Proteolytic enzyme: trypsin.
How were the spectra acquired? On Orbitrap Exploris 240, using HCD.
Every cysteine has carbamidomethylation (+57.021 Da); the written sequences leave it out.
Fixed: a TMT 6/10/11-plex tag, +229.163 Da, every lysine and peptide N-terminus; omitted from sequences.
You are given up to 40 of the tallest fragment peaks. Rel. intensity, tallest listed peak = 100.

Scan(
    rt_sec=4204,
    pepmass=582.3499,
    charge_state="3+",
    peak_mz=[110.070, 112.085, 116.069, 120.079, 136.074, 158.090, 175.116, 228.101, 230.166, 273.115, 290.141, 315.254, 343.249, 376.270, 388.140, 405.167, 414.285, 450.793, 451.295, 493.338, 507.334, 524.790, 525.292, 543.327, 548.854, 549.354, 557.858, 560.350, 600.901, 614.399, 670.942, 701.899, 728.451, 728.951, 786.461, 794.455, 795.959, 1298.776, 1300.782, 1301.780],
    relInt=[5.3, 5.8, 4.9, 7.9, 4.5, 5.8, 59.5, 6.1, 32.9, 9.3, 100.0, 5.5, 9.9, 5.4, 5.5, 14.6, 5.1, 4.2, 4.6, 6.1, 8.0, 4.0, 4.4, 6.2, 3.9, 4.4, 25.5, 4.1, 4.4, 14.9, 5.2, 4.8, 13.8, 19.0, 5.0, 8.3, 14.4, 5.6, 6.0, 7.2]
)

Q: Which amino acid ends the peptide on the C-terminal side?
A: R, arginine.

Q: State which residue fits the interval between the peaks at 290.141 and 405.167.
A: The observed gap, 115.026, agrees with the residue mass of asparagine (N) with deamidation, 115.027.

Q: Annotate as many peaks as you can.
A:
m/z 290.141: y2
m/z 175.116: y1
m/z 230.166: intact tag
m/z 557.858: b6^2
m/z 728.951: b9^2 iso1
m/z 614.399: b7^2
m/z 405.167: y3
m/z 728.451: b9^2
m/z 343.249: b1
m/z 273.115: y2-NH3
m/z 507.334: b5^2
m/z 543.327: b3
m/z 158.090: y1-NH3
m/z 112.085: imm(R-NH3)
m/z 388.140: y3-NH3
m/z 315.254: a1
m/z 670.942: b8^2
m/z 414.285: b2
m/z 701.899: y10^2
m/z 451.295: b4^2 iso1
m/z 549.354: b6-H2O^2 iso1
m/z 450.793: b4^2
m/z 548.854: b6-H2O^2

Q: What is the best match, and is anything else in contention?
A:
- LAEKLTILN[Deamidated]DR - 0.99